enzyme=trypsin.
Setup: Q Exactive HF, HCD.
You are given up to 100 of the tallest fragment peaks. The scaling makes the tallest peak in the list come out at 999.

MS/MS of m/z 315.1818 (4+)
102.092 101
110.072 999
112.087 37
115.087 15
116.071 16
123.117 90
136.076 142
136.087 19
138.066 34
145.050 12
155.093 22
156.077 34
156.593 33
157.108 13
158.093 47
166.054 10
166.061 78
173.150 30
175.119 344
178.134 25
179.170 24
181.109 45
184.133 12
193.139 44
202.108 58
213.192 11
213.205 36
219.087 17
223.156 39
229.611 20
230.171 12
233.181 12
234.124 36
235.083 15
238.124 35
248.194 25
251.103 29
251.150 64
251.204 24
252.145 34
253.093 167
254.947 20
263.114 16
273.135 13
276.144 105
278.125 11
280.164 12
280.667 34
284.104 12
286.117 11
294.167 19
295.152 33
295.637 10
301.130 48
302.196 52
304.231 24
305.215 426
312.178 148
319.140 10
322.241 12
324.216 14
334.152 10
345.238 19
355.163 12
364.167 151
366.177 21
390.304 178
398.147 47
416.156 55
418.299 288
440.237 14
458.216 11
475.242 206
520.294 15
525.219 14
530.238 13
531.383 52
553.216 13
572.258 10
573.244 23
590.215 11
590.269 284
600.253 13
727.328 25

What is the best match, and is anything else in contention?
[TMTpro]-LLHDYHR
Assignment confidence: 99%

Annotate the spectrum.
175.119,y1
312.178,y2
156.593,y2^2+
475.242,y3
238.124,y3^2+
590.269,y4
295.637,y4^2+
727.328,y5
364.167,y5^2+
418.299,b1
531.383,b2
157.108,y1-18
158.093,y1-17
294.167,y2-18
295.152,y2-17
458.216,y3-17
229.611,y3-17^2+
572.258,y4-18
573.244,y4-17
355.163,y5-18^2+
390.304,a1
223.156,LH-28 internal
251.150,LH internal
253.093,HD internal
273.135,YH-28 internal
301.130,YH internal
366.177,LHD internal
416.156,HDY internal
553.216,HDYH internal
110.072,immonium H
112.087,immonium R-17
136.076,immonium Y
305.215,whole tag

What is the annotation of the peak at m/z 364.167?
m/z 364.167 is identified as y5^2+, representing the last 5 residues (HDYHR), charge 2+.